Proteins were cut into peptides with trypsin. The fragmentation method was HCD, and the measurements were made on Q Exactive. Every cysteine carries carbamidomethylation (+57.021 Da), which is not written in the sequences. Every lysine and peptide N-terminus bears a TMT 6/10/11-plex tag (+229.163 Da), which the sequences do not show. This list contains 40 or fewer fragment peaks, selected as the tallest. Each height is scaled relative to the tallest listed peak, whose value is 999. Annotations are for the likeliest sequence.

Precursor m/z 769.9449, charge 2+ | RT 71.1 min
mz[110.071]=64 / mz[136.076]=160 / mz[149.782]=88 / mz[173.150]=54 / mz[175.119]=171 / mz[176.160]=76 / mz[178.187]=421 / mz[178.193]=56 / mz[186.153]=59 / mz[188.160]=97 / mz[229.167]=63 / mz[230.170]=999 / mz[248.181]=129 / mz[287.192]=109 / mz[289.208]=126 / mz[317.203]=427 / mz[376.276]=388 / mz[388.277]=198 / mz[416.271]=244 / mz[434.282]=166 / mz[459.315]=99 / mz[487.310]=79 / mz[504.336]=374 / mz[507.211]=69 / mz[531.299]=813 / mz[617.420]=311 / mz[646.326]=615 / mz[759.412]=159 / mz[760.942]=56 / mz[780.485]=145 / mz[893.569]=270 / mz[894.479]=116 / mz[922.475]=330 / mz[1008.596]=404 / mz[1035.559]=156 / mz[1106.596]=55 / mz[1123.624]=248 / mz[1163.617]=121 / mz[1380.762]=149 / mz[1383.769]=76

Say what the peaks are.
y1	376.276
y2	504.336
y3	617.420
y4	780.485
y5	893.569
y6	1008.596
y7	1123.624
b1	317.203
b2	416.271
b3	531.299
b4	646.326
b5	759.412
b6	922.475
b7	1035.559
b8	1163.617
y2-NH3	487.310
y7-NH3	1106.596
a1	289.208
a2	388.277
a6	894.479
precursor-H2O²⁺	760.942
int. N[Deamidated]DLY	507.211
immonium Y	136.076
intact tag	230.170

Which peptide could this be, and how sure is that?
SVN[Deamidated]DLYIQK
Match confidence: 0.99
Competing matches: n/a